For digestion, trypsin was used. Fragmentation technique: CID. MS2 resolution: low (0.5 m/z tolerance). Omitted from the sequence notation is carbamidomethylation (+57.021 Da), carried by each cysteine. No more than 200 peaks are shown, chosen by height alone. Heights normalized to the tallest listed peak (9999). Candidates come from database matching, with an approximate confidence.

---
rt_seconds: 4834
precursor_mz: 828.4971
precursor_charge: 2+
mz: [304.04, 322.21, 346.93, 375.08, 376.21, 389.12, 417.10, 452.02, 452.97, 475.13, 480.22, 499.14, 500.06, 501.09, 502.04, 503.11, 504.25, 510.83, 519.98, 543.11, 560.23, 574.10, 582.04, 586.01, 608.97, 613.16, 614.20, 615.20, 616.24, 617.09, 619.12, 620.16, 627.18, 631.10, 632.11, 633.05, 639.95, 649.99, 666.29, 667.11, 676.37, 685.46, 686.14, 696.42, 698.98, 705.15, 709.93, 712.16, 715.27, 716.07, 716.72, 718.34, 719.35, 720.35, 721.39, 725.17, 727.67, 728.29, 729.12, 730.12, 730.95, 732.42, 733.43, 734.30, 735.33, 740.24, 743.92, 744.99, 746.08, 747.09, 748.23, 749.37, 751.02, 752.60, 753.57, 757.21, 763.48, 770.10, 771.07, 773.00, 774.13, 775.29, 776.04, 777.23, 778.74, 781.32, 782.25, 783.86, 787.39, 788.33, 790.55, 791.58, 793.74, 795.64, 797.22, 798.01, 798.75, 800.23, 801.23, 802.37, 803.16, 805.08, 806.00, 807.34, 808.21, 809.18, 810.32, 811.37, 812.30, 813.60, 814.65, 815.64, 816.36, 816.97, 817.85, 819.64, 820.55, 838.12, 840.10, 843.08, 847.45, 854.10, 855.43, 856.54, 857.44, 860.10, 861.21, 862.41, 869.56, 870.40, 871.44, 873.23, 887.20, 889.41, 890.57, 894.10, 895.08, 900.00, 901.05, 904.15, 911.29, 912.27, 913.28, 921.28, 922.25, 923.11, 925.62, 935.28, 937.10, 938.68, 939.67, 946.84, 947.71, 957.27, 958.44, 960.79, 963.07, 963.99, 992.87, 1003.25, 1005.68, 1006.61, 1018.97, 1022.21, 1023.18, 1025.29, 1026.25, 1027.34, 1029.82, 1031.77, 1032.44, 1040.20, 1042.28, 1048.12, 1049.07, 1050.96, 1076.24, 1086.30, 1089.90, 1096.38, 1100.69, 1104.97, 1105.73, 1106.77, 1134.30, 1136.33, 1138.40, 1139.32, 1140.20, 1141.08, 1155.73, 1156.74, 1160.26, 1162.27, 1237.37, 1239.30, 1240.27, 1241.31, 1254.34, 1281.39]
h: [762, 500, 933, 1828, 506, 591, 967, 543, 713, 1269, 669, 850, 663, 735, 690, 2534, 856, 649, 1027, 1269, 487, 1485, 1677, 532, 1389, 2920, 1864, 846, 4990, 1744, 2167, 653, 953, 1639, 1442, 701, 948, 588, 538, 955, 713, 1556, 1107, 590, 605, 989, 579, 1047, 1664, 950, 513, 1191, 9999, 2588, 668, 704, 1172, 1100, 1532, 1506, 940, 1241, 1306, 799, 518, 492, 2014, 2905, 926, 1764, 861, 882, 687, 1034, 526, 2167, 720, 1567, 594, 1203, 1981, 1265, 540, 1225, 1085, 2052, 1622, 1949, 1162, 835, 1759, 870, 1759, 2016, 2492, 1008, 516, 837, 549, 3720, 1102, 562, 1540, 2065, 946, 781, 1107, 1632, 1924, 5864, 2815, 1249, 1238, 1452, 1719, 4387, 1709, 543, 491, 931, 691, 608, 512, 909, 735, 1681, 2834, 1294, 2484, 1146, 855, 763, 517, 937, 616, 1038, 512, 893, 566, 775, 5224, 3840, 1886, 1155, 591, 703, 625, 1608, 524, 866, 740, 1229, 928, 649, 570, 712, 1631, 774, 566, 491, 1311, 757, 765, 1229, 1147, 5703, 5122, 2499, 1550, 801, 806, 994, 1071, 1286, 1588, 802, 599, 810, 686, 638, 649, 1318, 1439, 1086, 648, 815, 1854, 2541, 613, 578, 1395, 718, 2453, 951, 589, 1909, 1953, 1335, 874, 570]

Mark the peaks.
y9 1025.29, y8 911.29, y5 616.24, p-H2O²⁺ 819.64, y8 isotope 912.27, b6-H2O 613.16, y4 503.11, y10 1138.40, y3 375.08, y5 isotope 617.09, y6 715.27, b6 631.10, b4 417.10, y6 isotope 716.07, y4 isotope 504.25, b3 304.04, a4 389.12, y3 isotope 376.21

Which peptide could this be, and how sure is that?
VFGLTINPVVLQSIR 99%